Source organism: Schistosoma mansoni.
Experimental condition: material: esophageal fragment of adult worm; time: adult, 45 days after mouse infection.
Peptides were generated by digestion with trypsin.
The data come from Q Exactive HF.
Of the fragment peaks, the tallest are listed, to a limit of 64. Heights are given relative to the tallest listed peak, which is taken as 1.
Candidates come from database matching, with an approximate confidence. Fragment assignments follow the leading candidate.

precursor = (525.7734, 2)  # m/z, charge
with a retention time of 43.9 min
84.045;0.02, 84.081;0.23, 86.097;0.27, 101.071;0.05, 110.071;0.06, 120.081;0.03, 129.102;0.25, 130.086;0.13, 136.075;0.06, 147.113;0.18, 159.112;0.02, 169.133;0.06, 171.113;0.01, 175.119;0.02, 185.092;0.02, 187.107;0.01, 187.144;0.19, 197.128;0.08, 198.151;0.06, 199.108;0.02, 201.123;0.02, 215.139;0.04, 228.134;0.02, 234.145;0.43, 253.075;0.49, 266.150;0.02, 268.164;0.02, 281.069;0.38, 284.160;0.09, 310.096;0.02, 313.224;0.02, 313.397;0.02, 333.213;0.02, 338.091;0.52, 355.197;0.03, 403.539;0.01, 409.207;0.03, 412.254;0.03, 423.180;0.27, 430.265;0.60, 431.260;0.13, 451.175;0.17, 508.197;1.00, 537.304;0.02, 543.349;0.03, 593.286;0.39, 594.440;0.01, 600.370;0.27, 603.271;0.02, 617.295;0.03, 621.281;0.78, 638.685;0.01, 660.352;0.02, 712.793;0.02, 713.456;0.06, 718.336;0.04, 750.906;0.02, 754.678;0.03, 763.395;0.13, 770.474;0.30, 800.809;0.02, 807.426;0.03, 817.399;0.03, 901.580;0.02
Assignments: 147.113: y1 | 234.145: y2 | 333.213: y3 | 430.265: y4 | 543.349: y5 | 600.370: y6 | 713.456: y7 | 770.474: y8 | 281.069: b2 | 338.091: b3 | 451.175: b4 | 508.197: b5 | 621.281: b6 | 718.336: b7 | 817.399: b8 | 409.207: b8++ | 129.102: y1-H2O | 130.086: y1-NH3 | 412.254: y4-H2O | 603.271: b6-H2O | 253.075: a2 | 310.096: a3 | 423.180: a4 | 593.286: a6 | 159.112: internal VS-CO | 169.133: internal PV-CO | 171.113: internal GL | 187.107: internal VS | 197.128: internal PV | 228.134: internal GLG | 266.150: internal PVS-H2O | 268.164: internal GLP | 284.160: internal PVS | 84.081: imm. K-NH3 | 86.097: imm. L/I | 110.071: imm. H
Possible sequences:
1. C[Pyro-carbamidomethyl]HGLGLPVSK (75%)
Neutral mass: 1049.532 Da